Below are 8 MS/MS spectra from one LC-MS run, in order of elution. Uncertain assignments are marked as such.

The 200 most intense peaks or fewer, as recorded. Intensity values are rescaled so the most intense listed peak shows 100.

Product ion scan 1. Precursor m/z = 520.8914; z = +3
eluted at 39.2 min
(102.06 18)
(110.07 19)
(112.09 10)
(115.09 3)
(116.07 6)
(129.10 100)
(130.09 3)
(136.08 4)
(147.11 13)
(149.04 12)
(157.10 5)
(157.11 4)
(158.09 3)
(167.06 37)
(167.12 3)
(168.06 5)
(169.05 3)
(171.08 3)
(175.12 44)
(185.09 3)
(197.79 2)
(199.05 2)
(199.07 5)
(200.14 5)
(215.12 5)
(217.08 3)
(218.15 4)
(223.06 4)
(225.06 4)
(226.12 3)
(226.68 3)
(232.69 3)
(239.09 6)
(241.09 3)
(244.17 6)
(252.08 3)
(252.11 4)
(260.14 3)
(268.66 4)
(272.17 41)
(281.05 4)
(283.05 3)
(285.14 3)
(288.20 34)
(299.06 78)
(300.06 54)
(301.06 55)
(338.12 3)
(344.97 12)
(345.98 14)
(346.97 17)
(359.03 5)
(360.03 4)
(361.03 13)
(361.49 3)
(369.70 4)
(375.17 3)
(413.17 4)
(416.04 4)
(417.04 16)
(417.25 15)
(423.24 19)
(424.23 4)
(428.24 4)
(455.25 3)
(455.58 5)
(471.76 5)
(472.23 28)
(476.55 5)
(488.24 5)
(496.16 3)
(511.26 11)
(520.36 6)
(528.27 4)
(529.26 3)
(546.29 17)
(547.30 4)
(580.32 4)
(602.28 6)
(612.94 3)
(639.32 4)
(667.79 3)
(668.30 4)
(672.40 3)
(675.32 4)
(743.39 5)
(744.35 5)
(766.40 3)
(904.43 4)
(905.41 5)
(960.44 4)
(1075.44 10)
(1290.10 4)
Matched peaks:
y1 +R 175.12
y2 +I 288.20
y3 +E 417.25
y4 +E 546.29
y5 +E 675.32
b2 +KM 260.14
y1-H2O 157.11
y1-NH3 158.09
y4-H2O 528.27
y4-NH3 529.26
y6-H3PO4 744.35
y9-H3PO4 1075.44
y10-H3PO4 2+ 602.28
E immonium 102.06
R-NH3 immonium 112.09
Sequence: KMKDTDS(ph)EEEIR (fairly confident); alternatively KMKDT(ph)DSEEEIR (doubtful)
Too few site-determining ions to place the modification firmly.
Mods: phosphorylation on S7

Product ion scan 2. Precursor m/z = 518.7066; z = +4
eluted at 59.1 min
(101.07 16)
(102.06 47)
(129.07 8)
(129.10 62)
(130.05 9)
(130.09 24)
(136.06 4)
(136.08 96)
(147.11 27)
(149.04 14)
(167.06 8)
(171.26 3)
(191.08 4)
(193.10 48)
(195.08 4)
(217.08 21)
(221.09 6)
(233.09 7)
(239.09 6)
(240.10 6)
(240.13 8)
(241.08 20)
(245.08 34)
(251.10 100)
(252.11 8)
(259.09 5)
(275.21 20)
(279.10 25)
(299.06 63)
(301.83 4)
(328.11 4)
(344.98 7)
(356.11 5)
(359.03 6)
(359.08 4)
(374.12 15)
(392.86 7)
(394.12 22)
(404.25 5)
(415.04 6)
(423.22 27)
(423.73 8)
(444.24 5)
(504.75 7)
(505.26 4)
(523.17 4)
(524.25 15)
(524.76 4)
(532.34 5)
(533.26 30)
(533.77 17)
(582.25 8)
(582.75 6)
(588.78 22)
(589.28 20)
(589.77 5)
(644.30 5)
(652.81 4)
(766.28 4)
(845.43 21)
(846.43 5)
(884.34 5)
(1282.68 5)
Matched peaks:
y1 +K 147.11
y2 +K 275.21
y3 +E 404.25
y4 +K 532.34
y9 2+ 582.25
b2 +DY 279.10
b3 +D 394.12
b4 +E 523.17
y1-H2O 129.10
y1-NH3 130.09
y7-H3PO4 2+ 423.22
y8-H3PO4 2+ 504.75
y9-H3PO4 2+ 533.26
a2 251.10
int(GY-CO) 193.10
int(DE-CO) 217.08
int(GY) 221.09
int(EE-H2O) 241.08
int(DE) 245.08
int(EE) 259.09
int(DEE-H2O) 356.11
int(DEE) 374.12
Q immonium 101.07
E immonium 102.06
Y immonium 136.08
a2 13C 252.11
y7-H3PO4 2+ 13C 423.73
y8-H3PO4 2+ 13C 505.26
y9-H3PO4 2+ 13C 533.77
y9 2+ 13C 582.75
Sequence: DYDEEEQGYDS(ph)EKEKK (confident)
Mods: phosphorylation on S11

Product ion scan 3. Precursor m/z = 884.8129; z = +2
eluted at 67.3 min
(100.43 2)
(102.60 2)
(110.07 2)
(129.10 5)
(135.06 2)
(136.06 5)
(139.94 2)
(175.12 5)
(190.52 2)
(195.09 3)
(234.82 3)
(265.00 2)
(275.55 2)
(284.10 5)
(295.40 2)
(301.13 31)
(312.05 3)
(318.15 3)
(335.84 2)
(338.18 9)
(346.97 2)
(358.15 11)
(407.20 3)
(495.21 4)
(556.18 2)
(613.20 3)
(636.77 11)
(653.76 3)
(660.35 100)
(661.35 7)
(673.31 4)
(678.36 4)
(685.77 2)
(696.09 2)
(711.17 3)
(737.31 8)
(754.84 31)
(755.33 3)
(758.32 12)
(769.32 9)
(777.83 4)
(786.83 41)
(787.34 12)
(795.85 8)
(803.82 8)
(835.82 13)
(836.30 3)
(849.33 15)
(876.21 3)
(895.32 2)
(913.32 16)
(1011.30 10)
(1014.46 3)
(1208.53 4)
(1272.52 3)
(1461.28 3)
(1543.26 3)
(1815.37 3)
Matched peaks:
y1 +R 175.12
y2 +Y 338.18
y6 758.32
b2 +YH 301.13
b3 +G 358.15
b4 +H 495.21
b8 1011.30
y3-H3PO4 407.20
y6-H3PO4 660.35
y12-H3PO4 2+ 685.77
b8-H3PO4 913.32
parent-H3PO4 2+ 835.82
int(HG) 195.09
H immonium 110.07
y6-H3PO4 13C 661.35
Sequence: YHGHS(ph)M(ox)SDPGVS(ph)YR (leaning); alternatively YHGHSM(ox)S(ph)DPGVS(ph)YR (doubtful)
Too few site-determining ions to place the modification firmly.

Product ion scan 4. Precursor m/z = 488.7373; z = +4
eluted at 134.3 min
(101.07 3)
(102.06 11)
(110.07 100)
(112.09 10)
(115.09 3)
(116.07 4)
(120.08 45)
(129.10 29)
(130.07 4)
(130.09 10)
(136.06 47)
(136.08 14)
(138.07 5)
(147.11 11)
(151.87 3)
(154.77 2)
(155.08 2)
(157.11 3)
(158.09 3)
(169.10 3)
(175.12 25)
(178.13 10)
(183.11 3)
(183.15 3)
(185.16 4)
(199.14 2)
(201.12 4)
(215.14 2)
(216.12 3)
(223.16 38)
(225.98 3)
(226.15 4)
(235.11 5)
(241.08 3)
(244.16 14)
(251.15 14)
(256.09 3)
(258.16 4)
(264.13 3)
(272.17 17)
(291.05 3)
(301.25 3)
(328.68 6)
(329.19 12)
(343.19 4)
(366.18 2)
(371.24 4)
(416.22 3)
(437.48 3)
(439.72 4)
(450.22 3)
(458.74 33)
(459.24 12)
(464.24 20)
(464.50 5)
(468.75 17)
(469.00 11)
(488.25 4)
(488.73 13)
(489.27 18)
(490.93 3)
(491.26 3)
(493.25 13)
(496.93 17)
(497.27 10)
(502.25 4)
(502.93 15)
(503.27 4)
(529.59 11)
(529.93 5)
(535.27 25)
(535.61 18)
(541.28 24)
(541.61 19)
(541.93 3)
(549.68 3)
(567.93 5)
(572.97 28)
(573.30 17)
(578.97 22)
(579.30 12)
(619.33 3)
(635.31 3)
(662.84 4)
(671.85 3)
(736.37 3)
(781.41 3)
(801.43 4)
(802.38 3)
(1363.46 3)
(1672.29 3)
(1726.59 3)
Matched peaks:
y1 +R 175.12
y3 +PG 329.19
y7 2+ 328.68
y9 2+ +PY 458.74
y14 3+ 529.59
y15 3+ +D 567.93
b2 +HI 251.15
b3 +D 366.18
b14 3+ 541.93
y1-H2O 157.11
y1-NH3 158.09
y8-NH3 802.38
y9-NH3 2+ 450.22
y10-H3PO4 2+ 493.25
a2 223.16
parent-H3PO4 4+ 464.24
int(PG) 155.08
int(SL-H2O) 183.11
int(SL) 201.12
int(FS) 235.11
H immonium 110.07
R-NH3 immonium 112.09
F immonium 120.08
Y immonium 136.08
y9 2+ 13C 459.24
parent-H3PO4 4+ 13C 464.50
y14 3+ 13C 529.93
Sequence: HIDFSLRS(ph)PYGGGRPGR (leaning); alternatively HIDFS(ph)LRSPYGGGRPGR (doubtful)
Too few site-determining ions to place the modification firmly.

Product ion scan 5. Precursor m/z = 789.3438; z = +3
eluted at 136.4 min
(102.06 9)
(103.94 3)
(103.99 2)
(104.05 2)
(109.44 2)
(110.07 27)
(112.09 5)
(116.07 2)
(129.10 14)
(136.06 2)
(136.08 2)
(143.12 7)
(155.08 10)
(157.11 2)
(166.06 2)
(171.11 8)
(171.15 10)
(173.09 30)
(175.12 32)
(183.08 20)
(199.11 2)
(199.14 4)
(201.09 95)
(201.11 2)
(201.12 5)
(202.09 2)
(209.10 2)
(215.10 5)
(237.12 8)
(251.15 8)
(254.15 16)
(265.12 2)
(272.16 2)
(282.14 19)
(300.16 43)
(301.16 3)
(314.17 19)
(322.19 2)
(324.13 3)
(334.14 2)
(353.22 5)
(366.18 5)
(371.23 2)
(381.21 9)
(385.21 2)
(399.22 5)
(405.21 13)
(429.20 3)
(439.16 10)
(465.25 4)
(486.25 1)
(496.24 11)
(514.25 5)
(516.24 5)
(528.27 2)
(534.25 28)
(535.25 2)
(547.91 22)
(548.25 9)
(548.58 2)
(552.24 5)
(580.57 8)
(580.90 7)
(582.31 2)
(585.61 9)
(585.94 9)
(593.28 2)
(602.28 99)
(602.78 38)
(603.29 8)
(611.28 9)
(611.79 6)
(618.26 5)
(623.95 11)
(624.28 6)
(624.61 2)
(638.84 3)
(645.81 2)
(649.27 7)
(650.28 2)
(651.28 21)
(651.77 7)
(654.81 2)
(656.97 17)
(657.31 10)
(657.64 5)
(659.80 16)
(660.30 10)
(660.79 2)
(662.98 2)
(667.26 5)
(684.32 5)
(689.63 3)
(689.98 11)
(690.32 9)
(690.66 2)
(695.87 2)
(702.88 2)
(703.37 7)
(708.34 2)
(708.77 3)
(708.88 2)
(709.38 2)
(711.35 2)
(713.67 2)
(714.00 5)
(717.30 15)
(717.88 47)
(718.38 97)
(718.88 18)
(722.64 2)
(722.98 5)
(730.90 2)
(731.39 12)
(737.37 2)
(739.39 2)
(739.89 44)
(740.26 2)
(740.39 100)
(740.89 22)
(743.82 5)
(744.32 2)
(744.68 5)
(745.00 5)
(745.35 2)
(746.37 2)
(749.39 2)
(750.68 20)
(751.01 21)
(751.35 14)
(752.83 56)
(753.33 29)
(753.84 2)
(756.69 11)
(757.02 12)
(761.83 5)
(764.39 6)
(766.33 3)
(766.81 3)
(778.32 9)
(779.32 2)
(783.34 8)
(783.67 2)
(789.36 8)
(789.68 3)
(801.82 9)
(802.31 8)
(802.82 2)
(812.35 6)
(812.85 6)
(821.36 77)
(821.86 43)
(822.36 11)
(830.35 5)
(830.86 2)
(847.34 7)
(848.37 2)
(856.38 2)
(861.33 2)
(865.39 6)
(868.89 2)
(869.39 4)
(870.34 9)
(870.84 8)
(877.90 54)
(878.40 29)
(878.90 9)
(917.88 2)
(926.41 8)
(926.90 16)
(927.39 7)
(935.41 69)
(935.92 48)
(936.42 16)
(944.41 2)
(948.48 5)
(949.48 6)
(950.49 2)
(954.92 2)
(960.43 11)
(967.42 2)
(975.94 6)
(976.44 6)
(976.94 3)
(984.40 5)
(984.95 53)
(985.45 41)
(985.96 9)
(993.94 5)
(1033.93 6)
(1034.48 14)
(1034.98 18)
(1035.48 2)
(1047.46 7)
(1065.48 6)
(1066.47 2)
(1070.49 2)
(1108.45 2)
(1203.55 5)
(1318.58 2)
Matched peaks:
y1 +R 175.12
y3 +TE 405.21
y4 +E 534.25
y5 +D 649.27
y6 +E 778.32
y10 2+ 651.28
y13 2+ +ADD 801.82
y14 2+ +H 870.34
y15 2+ +L 926.90
y16 2+ +D 984.40
y17 2+ +V 1033.93
y17 3+ 689.63
y18 3+ +V 722.64
b2 +EA 201.09
b3 +V 300.16
b4 +V 399.22
b5 +D 514.25
b7 +LH 764.39
b10 +ADD 1065.48
b12 2+ +SR 654.81
b13 2+ +I 711.35
y1-H2O 157.11
y4-H2O 516.24
y7-H3PO4 847.34
y8-H3PO4 960.43
y10-H3PO4 1203.55
y10-H3PO4 2+ 602.28
y11-H3PO4 1318.58
y11-H3PO4 2+ 659.80
y12-H3PO4 2+ 717.30
y13-H3PO4 2+ 752.83
y14-H3PO4 2+ 821.36
y14-H2O 2+ 861.33
y15-H3PO4 2+ 877.90
y15-H2O 2+ 917.88
y16-H3PO4 2+ 935.41
y17-H3PO4 2+ 984.95
y18-H3PO4 2+ 1034.48
b2-H2O 183.08
b3-H2O 282.14
b4-H2O 381.21
b5-H2O 496.24
b10-H2O 1047.46
b12-H2O 2+ 645.81
a1 102.06
a2 173.09
a3 272.16
a4 371.23
parent-H3PO4 3+ 756.69
parent-H2O 3+ 783.34
int(AV-CO) 143.12
int(AV) 171.11
int(VV-CO) 171.15
int(VV) 199.14
int(HA) 209.10
int(VD) 215.10
int(LH) 251.15
int(VVD) 314.17
int(LHA) 322.19
int(HAD) 324.13
int(DLH) 366.18
int(AVVD) 385.21
int(HADD) 439.16
int(VDLH) 465.25
H immonium 110.07
R-NH3 immonium 112.09
b2 13C 202.09
b3 13C 301.16
y4 13C 535.25
y10-H3PO4 2+ 13C 602.78
y10-H3PO4 2+ 13C2 603.29
y5 13C 650.28
y10 2+ 13C 651.77
y11-H3PO4 2+ 13C 660.30
y13-H3PO4 2+ 13C 753.33
y13-H3PO4 2+ 13C2 753.84
y6 13C 779.32
parent-H2O 3+ 13C 783.67
y14-H3PO4 2+ 13C 821.86
y14-H3PO4 2+ 13C2 822.36
y14 2+ 13C 870.84
y15-H3PO4 2+ 13C 878.40
y15-H3PO4 2+ 13C2 878.90
y15 2+ 13C 927.39
y16-H3PO4 2+ 13C 935.92
y16-H3PO4 2+ 13C2 936.42
y17-H3PO4 2+ 13C 985.45
y17-H3PO4 2+ 13C2 985.96
y18-H3PO4 2+ 13C 1034.98
y18-H3PO4 2+ 13C2 1035.48
Sequence: EAVVDLHADDSRIS(ph)EDETER (fairly confident); alternatively EAVVDLHADDS(ph)RISEDETER (doubtful)
Too few site-determining ions to place the modification firmly.
Mods: phosphorylation on S14

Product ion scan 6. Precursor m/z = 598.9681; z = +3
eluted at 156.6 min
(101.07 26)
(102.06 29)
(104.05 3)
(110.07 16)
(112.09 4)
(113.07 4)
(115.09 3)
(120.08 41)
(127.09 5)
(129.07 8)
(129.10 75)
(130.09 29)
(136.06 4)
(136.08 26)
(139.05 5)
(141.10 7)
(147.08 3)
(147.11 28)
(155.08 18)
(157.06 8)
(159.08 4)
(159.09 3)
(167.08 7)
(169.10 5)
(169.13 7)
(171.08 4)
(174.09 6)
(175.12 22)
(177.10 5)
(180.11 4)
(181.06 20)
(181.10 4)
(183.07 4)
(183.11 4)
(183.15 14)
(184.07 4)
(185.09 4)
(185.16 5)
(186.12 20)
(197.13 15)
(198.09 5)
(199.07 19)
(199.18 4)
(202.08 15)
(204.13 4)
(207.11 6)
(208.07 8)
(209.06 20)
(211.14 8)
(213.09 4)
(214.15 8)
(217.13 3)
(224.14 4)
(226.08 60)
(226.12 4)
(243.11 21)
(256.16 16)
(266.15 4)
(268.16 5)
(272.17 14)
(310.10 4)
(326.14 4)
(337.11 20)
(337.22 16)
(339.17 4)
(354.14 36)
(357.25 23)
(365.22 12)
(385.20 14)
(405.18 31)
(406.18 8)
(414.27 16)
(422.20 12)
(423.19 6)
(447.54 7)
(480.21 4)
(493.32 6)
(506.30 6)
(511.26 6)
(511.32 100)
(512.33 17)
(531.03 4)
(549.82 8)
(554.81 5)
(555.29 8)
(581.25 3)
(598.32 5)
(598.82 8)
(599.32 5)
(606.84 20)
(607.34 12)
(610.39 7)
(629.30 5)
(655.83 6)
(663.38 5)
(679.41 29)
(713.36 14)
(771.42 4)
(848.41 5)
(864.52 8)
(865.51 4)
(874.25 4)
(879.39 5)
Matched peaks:
y1 +K 147.11
y3 +PL 357.25
y4 +G 414.27
y5 +P 511.32
y5 2+ 256.16
y6 +V 610.39
y10 2+ 555.29
y12 2+ +NS 655.83
y1-H2O 129.10
y1-NH3 130.09
y7-H3PO4 679.41
y9-H3PO4 864.52
y10-H3PO4 2+ 506.30
y11-H3PO4 2+ 549.82
y12-H3PO4 2+ 606.84
y13-H3PO4 2+ 663.38
b2-H2O 226.08
b3-H2O 354.14
a1 102.06
int(GPL) 268.16
int(PGPL) 365.22
Q immonium 101.07
F immonium 120.08
y5 13C 512.33
y12-H3PO4 2+ 13C 607.34
Sequence: ENQINSFGKS(ph)VPGPLK (confident)
Mods: phosphorylation on S10

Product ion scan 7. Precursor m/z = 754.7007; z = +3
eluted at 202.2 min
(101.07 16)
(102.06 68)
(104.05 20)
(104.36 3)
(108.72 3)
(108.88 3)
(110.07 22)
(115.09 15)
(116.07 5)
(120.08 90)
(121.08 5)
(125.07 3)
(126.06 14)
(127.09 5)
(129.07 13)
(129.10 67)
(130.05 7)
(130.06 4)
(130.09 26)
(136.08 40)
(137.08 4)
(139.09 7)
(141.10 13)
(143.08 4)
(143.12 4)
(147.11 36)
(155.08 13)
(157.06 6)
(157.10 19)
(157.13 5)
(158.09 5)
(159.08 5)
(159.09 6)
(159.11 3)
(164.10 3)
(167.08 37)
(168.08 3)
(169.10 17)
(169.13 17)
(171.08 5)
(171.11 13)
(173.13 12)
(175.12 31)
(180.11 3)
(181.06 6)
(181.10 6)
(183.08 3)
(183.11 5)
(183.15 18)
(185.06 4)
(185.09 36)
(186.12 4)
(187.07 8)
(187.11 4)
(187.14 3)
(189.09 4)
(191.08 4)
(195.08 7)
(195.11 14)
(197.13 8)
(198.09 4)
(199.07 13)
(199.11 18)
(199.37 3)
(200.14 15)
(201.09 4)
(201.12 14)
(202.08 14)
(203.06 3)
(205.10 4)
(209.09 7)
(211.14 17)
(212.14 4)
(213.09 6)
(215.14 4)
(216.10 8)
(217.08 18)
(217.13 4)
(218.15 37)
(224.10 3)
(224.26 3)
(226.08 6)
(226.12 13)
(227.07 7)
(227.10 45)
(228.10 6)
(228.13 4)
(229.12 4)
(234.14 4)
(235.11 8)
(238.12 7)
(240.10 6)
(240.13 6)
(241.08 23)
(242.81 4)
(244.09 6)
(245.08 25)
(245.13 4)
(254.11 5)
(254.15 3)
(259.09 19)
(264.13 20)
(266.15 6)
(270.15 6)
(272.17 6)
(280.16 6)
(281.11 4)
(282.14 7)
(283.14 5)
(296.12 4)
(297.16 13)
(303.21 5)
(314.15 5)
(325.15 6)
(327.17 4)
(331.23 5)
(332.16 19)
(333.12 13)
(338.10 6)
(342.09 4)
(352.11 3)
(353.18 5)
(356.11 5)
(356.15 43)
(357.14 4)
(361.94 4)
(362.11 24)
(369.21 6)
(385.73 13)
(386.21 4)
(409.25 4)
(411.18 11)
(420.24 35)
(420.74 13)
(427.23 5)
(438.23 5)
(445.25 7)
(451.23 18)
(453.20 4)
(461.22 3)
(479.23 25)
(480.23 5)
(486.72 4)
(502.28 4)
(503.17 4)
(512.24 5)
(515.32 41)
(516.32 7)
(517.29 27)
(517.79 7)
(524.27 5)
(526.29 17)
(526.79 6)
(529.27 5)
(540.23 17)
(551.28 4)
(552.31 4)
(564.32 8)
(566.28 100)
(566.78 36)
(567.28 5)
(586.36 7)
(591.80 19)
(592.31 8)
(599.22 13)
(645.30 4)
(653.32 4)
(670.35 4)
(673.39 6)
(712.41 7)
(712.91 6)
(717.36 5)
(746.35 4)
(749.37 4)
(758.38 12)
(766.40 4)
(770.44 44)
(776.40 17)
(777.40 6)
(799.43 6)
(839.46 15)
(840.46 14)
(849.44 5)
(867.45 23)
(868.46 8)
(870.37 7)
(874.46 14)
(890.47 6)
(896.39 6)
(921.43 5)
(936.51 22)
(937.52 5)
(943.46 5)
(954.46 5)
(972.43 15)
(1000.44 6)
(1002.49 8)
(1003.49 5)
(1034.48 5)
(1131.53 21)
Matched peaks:
y1 +K 147.11
y2 +A 218.15
y3 +I 331.23
y5 +PS 515.32
y6 +A 586.36
y7 +S 673.39
y8 +P 770.44
y8 2+ 385.73
y10 +PS(ph) 1034.48
y11 2+ +P 566.28
b2 +IP 211.14
b4 +SF 445.25
b5 +F 592.31
b7 +PS 776.40
b9 +PE 1002.49
b10 +E 1131.53
y1-H2O 129.10
y1-NH3 130.09
y2-H2O 200.14
y2-NH3 201.12
y9-H3PO4 839.46
y9-H3PO4 2+ 420.24
y10-H3PO4 936.51
y11-H3PO4 2+ 517.29
b3-H2O 280.16
b4-H2O 427.23
b7-H2O 758.38
a2 183.15
a5 564.32
int(PSP-H2O) 264.13
int(PSP) 282.14
int(PSF-H2O) 314.15
int(PSF) 332.16
int(PSAP) 353.18
int(PEE) 356.15
int(PPS(ph)) 362.11
int(APSI) 369.21
int(PEEP) 453.20
int(PSFF) 479.23
int(PSPEE) 540.23
E immonium 102.06
F immonium 120.08
F immonium 13C 121.08
y9-H3PO4 2+ 13C 420.74
int(PSFF) 13C 480.23
y5 13C 516.32
y11-H3PO4 2+ 13C 517.79
y11 2+ 13C 566.78
y11 2+ 13C2 567.28
b7 13C 777.40
y9-H3PO4 13C 840.46
b9 13C 1003.49
Sequence: IPSFFPSPEEPPS(ph)PSAPSIAK (fairly confident)
Mods: phosphorylation on S13

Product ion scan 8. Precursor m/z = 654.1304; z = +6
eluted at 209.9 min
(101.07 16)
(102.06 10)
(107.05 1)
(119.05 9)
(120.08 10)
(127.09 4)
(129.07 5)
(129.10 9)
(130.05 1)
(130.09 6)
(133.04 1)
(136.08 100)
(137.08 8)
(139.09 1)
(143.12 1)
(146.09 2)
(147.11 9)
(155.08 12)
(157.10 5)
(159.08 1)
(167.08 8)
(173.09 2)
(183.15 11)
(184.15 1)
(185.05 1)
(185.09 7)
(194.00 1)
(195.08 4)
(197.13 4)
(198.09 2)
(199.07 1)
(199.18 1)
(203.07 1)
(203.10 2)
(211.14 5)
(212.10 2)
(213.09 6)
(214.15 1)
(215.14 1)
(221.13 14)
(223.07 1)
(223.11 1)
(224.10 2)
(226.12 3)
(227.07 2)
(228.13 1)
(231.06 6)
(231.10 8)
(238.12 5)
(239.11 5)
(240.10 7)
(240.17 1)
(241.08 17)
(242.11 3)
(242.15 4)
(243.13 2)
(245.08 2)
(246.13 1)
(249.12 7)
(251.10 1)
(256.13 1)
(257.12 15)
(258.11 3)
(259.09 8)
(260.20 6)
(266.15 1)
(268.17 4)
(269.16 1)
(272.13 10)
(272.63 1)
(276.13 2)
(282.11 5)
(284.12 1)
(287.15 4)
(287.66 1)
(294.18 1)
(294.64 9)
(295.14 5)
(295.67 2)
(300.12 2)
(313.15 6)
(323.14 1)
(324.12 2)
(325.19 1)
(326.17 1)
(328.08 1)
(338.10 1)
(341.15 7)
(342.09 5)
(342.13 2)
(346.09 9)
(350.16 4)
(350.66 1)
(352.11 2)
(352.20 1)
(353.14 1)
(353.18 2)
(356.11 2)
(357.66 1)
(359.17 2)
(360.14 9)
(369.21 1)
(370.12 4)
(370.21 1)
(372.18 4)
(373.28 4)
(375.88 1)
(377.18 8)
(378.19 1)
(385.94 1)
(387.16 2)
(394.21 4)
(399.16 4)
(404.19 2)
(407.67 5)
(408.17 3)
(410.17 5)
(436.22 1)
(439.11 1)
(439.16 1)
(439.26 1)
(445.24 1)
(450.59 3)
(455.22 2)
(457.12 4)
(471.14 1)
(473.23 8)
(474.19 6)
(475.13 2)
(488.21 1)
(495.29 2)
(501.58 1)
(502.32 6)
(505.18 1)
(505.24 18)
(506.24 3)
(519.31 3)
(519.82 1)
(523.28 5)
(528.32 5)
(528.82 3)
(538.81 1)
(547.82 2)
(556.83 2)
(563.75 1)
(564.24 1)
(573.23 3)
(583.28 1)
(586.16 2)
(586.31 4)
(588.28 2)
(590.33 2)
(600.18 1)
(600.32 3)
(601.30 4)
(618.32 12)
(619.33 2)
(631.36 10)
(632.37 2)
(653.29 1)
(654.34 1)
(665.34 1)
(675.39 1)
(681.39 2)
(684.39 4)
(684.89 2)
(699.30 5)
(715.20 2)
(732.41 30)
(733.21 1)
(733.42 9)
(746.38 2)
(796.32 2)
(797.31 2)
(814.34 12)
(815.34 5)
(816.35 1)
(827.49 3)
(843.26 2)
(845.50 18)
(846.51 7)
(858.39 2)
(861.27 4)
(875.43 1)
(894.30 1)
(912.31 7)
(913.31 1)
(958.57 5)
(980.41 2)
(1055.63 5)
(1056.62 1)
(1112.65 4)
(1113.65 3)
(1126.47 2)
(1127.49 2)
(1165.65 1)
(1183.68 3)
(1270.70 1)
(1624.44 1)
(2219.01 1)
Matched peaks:
y1 +K 147.11
y2 +I 260.20
y3 +L 373.28
y4 +E 502.32
y5 +E 631.36
y6 +T 732.41
y7 +L 845.50
y8 +L 958.57
y9 +P 1055.63
y9 2+ 528.32
y10 +G 1112.65
y10 2+ 556.83
y11 +A 1183.68
y13 2+ +PS 684.39
b2 +TF 249.12
b3 +Q 377.18
b4 +Q 505.24
b5 +I 618.32
b6 +Q 746.38
b7 +E 875.43
y1-H2O 129.10
y1-NH3 130.09
y7-H2O 827.49
y9-H2O 2+ 519.31
y13-H2O 2+ 675.39
b3-H2O 359.17
b4-NH3 488.21
b5-H2O 600.32
b5-NH3 601.30
b7-NH3 858.39
a2 221.13
a5 590.33
int(PG-CO) 127.09
int(AG) 129.07
int(PG) 155.08
int(PS-CO) 157.10
int(SA) 159.08
int(PS-H2O) 167.08
int(PL-CO) 183.15
int(PS) 185.09
int(LT-H2O) 197.13
int(DD-CO) 203.07
int(TE-CO) 203.10
int(PL) 211.14
int(DP) 213.09
int(QI-CO) 214.15
int(LT) 215.14
int(SY-CO) 223.11
int(PGS-H2O) 224.10
int(PQ) 226.12
int(ED-H2O) 227.07
int(DD) 231.06
int(TE) 231.10
int(PSA-H2O) 238.12
int(QE-H2O) 240.10
int(EE-H2O) 241.08
int(PGS) 242.11
int(QI) 242.15
int(EL) 243.13
int(ED) 245.08
int(SY) 251.10
int(PSA) 256.13
int(QQ) 257.12
int(QE) 258.11
int(EE) 259.09
int(GPL) 268.17
int(FQ) 276.13
int(DPS-H2O) 282.11
int(DPS) 300.12
int(PSAG) 313.15
int(PQD) 341.15
int(TEE-H2O) 342.13
int(DDD) 346.09
int(TEE) 360.14
int(QQI) 370.21
int(EEL) 372.18
int(FQQ) 404.19
int(LTEE) 473.23
int(EDDD) 475.13
int(PSAGPL) 523.28
Q immonium 101.07
E immonium 102.06
F immonium 120.08
Y immonium 136.08
Y immonium 13C 137.08
int(PL-CO) 13C 184.15
b3 13C 378.19
b4 13C 506.24
y9-H2O 2+ 13C 519.82
y9 2+ 13C 528.82
y5 13C 632.37
y13 2+ 13C 684.89
y6 13C 733.42
y7 13C 846.51
y10 13C 1113.65
Sequence: TFQQIQEEEDDDYPGSYS(ph)PQDPSAGPLLTEELIK (tentative); alternatively TFQQIQEEEDDDYPGSY(ph)SPQDPSAGPLLTEELIK (doubtful); alternatively TFQQIQEEEDDDY(ph)PGSYSPQDPSAGPLLTEELIK (doubtful); alternatively TFQQIQEEEDDDYPGS(ph)YSPQDPSAGPLLTEELIK (doubtful)
Too few site-determining ions to place the modification firmly.

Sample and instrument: The sample originates from Homo sapiens. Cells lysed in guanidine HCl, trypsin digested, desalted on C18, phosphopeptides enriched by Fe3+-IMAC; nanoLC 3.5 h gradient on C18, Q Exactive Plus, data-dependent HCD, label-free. Recorded for this sample: health: multiple myeloma; strain: AMO-1; extract: phosphopeptide enrichment (Fe3+-IMAC). Peptides were produced with trypsin as the protease. Setup: Q Exactive Plus, HCD.